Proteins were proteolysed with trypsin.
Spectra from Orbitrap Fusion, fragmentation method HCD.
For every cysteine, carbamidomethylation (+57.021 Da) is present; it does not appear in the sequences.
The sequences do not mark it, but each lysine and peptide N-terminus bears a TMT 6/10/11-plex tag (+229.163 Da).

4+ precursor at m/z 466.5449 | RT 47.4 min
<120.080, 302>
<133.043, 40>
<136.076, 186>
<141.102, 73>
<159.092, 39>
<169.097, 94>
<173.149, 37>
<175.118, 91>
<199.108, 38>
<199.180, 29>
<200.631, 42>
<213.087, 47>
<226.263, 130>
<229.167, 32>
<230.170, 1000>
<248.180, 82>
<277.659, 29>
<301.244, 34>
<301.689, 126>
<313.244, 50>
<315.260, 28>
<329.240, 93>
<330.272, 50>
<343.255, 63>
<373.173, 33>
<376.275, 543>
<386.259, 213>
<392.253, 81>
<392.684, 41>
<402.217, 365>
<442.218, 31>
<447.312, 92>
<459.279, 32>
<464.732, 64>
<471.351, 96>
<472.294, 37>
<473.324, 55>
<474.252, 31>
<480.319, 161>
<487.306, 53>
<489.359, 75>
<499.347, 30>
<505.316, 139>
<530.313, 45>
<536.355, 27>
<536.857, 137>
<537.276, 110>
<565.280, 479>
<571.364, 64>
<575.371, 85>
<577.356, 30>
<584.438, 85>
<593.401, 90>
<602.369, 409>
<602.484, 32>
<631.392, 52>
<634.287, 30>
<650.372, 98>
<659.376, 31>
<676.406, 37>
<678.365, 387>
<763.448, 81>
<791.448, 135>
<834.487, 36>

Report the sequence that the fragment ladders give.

The 4+ precursor ion, m/z 466.5449, has neutral mass 1862.150 Da.

Stepping through the y ions from the C-terminus, beginning from water plus a proton (19.018):
y1 376.275: +357.257 = K(+229.16)
y2 505.316: +129.041 = E
y3 602.369: +97.053 = P
Remaining mass between the last y ion and MH+: 1260.79 = a gap, left open

Series: b; read from: N-terminus; start: a proton (1.007):
b2 402.217: +401.210 = a gap that fits D + G, after taking off the terminal +229.16 (order open)
b3 565.280: +163.063 = Y
b4 678.365: +113.085 = L/I
b5 791.448: +113.083 = L/I

The complement of y 602.369 lies 470.35 from b 791.448: a gap that fits K(+229.16) + L/I (order open)

These steps get as far as [gap 401.210]YLL[gap 470.35]PEK, leaving the gaps open. I and L are not distinguished.

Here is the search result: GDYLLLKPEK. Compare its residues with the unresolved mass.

401.210 Da is (+229.16)-GD, whose residues add up to 401.211.
470.35 Da is LK(+229.16), whose residues add up to 470.342.
Total: 1862.149 Da calculated, 1862.150 Da from the precursor.

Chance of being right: 99%
Assigned peaks:
230.170  whole tag
376.275  y1
565.280  b3
602.369  y3
678.365  b4
402.217  b2
136.076  imm Y
480.319  y4^2
505.316  y2
536.857  y5^2
791.448  b5
301.689  y3^2
650.372  a4
471.351  internal-LK
593.401  y6^2
763.448  a5
487.306  y2-H2O
631.392  b7^2